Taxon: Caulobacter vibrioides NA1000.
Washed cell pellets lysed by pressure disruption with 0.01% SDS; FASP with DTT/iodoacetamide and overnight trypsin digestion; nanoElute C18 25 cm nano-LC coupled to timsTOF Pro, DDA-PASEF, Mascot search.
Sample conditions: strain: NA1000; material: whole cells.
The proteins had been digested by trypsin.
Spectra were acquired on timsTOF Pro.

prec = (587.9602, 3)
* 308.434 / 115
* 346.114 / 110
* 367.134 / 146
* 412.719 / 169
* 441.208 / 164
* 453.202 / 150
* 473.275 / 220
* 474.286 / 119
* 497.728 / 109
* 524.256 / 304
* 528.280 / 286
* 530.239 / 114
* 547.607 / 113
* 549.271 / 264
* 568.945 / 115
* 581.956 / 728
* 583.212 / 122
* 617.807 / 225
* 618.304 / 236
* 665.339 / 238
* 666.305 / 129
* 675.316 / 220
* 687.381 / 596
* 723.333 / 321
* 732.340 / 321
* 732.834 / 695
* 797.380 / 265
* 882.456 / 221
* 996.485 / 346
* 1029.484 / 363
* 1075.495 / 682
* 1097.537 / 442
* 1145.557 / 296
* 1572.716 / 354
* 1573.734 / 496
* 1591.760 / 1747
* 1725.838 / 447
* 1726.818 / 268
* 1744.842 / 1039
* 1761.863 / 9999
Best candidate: GLKNDHTDGHVDNLAR
Confidence: 0.99
PTMs: none
Elemental formula: C72H116N26O26
Calculated mass: 1760.8554 Da
Error: +1.9 ppm
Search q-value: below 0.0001
Protein's organism: Caulobacter vibrioides
Neutral mass: 1760.859 Da
Residues whose order the peaks leave open: G1-L2, V11-R16
Fragment assignments: 367.134 is int(NDH) | 412.719 is y7++ | 441.208 is b8++ | 528.280 is b5 | 549.271 is y10++ | 581.956 is p-H2O+++ | 617.807 is y11++ | 618.304 is y11++ isotope | 665.339 is b6 | 666.305 is y12-H2O++ | 675.316 is y12++ | 687.381 is y6 | 723.333 is y13-H2O++ | 732.340 is y13++ | 996.485 is y9 | 1075.495 is b10 | 1097.537 is y10 | 1573.734 is y14-H2O | 1591.760 is y14 | 1761.863 is p